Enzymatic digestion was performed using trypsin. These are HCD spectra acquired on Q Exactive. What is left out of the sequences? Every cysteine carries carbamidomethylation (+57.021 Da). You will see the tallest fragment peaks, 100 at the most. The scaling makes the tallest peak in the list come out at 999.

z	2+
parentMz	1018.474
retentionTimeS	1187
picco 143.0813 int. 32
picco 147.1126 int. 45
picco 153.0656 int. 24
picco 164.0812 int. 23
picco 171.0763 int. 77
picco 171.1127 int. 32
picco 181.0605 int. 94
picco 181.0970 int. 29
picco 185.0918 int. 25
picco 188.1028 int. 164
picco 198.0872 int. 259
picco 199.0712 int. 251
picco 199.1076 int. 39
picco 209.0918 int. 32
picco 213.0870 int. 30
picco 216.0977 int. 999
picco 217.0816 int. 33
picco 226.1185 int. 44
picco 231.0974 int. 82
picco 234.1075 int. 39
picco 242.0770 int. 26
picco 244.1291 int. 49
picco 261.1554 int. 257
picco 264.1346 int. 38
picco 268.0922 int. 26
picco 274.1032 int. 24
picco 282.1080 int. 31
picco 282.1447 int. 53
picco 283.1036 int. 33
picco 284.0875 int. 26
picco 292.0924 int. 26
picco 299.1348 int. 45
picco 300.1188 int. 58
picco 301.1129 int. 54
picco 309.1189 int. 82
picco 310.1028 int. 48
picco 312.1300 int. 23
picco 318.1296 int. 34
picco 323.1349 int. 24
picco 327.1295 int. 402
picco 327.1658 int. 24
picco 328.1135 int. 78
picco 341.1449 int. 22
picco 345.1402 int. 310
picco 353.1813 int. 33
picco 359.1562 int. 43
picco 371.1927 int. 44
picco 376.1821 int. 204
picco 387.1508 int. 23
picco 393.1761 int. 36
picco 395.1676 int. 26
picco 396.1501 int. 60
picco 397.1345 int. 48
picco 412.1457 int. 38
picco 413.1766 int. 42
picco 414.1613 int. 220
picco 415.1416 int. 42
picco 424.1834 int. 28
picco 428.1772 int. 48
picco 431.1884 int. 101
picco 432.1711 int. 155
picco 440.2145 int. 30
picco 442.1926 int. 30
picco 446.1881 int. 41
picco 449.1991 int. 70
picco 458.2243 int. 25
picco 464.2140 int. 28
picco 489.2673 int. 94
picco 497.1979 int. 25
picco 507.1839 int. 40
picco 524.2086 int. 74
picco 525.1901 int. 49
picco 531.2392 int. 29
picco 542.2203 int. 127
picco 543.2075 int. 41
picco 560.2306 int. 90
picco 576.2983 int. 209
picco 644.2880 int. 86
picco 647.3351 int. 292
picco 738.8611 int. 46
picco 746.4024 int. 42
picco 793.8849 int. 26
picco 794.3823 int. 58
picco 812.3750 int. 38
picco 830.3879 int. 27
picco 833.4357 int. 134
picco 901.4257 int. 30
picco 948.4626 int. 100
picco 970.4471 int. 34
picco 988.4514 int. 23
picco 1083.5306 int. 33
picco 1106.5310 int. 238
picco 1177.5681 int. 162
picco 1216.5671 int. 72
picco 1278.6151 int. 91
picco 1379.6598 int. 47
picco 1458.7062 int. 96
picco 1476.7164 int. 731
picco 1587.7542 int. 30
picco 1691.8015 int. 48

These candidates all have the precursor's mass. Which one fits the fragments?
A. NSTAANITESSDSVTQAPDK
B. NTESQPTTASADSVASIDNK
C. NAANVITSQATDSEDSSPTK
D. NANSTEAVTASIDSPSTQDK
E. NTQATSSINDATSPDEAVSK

B, namely NTESQPTTASADSVASIDNK. Compare the matched b and y ions: 1 for A, 20 for B, 1 for C, 1 for D and 2 for E.

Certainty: 0.99
Explained peaks: y1 147.1126 | int. VA 171.1127 | int. PT-18 181.0970 | a2 188.1028 | b2-18 198.0872 | b2-17 199.0712 | int. PT 199.1076 | int. TE-18 213.0870 | b2 216.0977 | int. ES 217.0816 | int. QP 226.1185 | int. TE 231.0974 | y2-17 244.1291 | y2 261.1554 | int. SAD 274.1032 | int. TES-18 300.1188 | int. TES 318.1296 | b3-18 327.1295 | int. QPT 327.1658 | b3-17 328.1135 | b3 345.1402 | y3-17 359.1562 | int. PTTA 371.1927 | y3 376.1821 | b4-18 414.1613 | b4-17 415.1416 | b4 432.1711 | int. ESQP 442.1926 | int. TESQ 446.1881 | int. PTTAS 458.2243 | y4 489.2673 | b5-18 542.2203 | b5-17 543.2075 | b5 560.2306 | y5 576.2983 | y6 647.3351 | y15^2+ 738.8611 | y7 746.4024 | y16-18^2+ 793.8849 | y16-17^2+ 794.3823 | y8 833.4357 | y9 948.4626 | y11 1106.5310 | y12 1177.5681 | y13 1278.6151 | y14 1379.6598 | y15-18 1458.7062 | y15 1476.7164 | y16-17 1587.7542 | y17 1691.8015